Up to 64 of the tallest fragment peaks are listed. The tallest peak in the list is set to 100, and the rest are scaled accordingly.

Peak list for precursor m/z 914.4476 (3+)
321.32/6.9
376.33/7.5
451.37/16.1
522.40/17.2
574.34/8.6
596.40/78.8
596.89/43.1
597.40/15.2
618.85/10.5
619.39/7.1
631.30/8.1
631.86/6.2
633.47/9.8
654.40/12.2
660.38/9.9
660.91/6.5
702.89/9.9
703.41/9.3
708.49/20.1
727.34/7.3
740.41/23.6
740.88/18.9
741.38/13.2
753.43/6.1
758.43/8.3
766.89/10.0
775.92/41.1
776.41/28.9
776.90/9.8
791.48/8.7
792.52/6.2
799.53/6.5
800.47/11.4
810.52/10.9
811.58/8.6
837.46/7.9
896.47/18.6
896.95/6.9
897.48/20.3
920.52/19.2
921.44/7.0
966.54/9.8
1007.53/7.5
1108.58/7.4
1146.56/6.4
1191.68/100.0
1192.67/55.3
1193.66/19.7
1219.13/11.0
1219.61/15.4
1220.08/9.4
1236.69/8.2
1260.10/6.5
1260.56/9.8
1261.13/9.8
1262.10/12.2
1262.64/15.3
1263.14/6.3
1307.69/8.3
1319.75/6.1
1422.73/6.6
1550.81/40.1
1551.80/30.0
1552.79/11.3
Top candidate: [+304.2054]-AGEASAESTGAADGAPQEEGEAK[+304.2054], 0.99
Modifications: an iTRAQ 8-plex tag on the N-terminus and an iTRAQ 8-plex tag on K23
Chemical formula: C98[13C]14H181N31[15N]2O46
Calculated mass: 2740.3249 Da
Mass error: -1.4 ppm
Bond coverage: 15 of 22
Source protein: Brain acid soluble protein 1 (Basp1, Q05175)
Precursor neutral mass: 2740.321 Da
Residues whose order the peaks leave open: G2-A6, G10-A11, P16-Q17, G20-E21
Assigned peaks: b1+ at 376.33, y1+ at 451.37, y2+ at 522.40, y8++ at 596.40, b11++ at 618.85, y9++ at 631.86, b4+ or y3-H2O+ at 633.47, b12++ at 654.40, y10++ at 660.38, b13-H2O++ at 702.89, y4+ at 708.49, b14++ at 740.41, y12++ at 753.43, b15-H2O++ at 766.89, b15++ at 775.92, b6+ at 791.48, y5+ at 837.46, b7+ at 920.52, b7+ iso1 at 921.44, y6+ at 966.54, b8+ at 1007.53, b9+ at 1108.58, y8+ at 1191.68, y8+ iso1 at 1192.67, b11+ at 1236.69, y9+ at 1262.64, b12+ at 1307.69, y10+ at 1319.75, b13+ at 1422.73, b15+ at 1550.81, b15+ iso1 at 1551.80

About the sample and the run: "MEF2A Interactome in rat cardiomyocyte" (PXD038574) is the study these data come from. The biological material was derived from Rattus norvegicus. Recorded for this sample: strain: Sprague Dawley; material: primary neonatal cardiomyocytes; treatment: anti-Flag immunoprecipitation; medium: DMEM/F12 with 10% fetal bovine serum; mixed conditions: 3 Flag-MEF2A transfected and 3 non-transfected control IPs. Proteins were cut into peptides with trypsin. Run on Orbitrap Fusion, fragmented with CID. Low-resolution MS/MS; allow 0.5 m/z on fragment masses.